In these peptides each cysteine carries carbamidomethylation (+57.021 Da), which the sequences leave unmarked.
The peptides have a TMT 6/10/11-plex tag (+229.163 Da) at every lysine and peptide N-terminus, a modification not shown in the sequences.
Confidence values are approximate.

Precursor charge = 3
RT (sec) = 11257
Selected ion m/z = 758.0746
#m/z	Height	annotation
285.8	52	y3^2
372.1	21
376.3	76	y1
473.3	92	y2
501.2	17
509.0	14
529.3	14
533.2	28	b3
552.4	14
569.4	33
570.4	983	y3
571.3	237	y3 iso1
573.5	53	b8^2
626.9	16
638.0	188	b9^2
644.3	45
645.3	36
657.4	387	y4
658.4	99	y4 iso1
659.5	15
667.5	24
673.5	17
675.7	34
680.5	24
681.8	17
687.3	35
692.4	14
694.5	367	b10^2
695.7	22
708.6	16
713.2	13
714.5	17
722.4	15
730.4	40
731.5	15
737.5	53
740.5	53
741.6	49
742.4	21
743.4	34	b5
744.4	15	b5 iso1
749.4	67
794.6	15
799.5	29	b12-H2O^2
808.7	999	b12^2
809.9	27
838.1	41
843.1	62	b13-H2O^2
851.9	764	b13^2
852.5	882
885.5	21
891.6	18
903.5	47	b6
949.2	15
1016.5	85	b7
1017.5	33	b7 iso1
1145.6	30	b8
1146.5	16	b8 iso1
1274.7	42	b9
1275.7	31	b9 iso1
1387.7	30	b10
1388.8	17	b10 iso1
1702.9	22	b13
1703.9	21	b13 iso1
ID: TDSPLCIEEIEVSPPK - high, 99%
Formula: C94[13C]8H168N20[15N]2O33S | Theoretical neutral mass: 2271.2074 Da | Mass error: -2.4 ppm | Matched intensity: 73% | Cleavages seen: 11 of 15 | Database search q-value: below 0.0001 | Source protein: All-trans-retinol dehydrogenase [NAD(+)] ADH4 (Adh4, Q64563) | Location: 18-33 | Protein's organism: Rattus norvegicus | Measured neutral mass: 2271.202 Da | Residues whose order the peaks leave open: T1-S3, P4-L5, E11-V12

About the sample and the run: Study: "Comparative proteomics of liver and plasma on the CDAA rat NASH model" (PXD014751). Organism of origin: Rattus norvegicus. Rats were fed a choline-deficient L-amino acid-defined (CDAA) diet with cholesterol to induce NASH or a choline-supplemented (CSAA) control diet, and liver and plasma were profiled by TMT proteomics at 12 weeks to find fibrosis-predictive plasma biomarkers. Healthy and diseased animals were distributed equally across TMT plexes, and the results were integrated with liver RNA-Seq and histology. Enzymatic digestion was performed using trypsin. The measurements used Orbitrap Fusion Lumos as the mass spectrometer and CID for fragmentation. Fragment m/z values are accurate only to about 0.5.